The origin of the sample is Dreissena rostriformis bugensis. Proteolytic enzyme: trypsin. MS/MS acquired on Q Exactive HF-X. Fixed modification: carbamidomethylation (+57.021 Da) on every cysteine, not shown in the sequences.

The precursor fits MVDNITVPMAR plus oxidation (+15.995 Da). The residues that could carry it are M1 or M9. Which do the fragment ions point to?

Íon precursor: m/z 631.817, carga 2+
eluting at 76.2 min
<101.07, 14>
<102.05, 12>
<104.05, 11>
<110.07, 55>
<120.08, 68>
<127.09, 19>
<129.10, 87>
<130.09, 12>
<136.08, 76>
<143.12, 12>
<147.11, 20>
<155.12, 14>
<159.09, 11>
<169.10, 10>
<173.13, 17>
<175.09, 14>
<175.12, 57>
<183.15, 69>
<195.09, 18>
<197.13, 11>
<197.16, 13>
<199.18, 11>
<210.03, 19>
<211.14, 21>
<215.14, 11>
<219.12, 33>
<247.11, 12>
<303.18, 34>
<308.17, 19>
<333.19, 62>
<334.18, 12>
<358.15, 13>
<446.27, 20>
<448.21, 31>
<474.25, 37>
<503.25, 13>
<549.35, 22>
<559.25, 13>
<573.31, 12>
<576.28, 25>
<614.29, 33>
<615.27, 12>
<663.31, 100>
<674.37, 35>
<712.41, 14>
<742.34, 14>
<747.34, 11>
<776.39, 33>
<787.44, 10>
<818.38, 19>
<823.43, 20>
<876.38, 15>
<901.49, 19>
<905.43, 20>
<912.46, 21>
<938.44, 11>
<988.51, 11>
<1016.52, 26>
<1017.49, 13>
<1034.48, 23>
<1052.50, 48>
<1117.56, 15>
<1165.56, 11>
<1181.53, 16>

Modification site M1, peptide M[+15.9949]VDNITVPMAR. Putting the modification on M1 matches y4 at 474.25, y6 at 674.37 and y9 at 1016.52; putting it on M9 does not.

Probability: 99%
Ions assigned:
y1 175.12
y4 474.25
y5 573.31
y6 674.37
y7 787.44
y8 901.49
y9 1016.52
b2 247.11
a2 219.12
imm(M) 104.05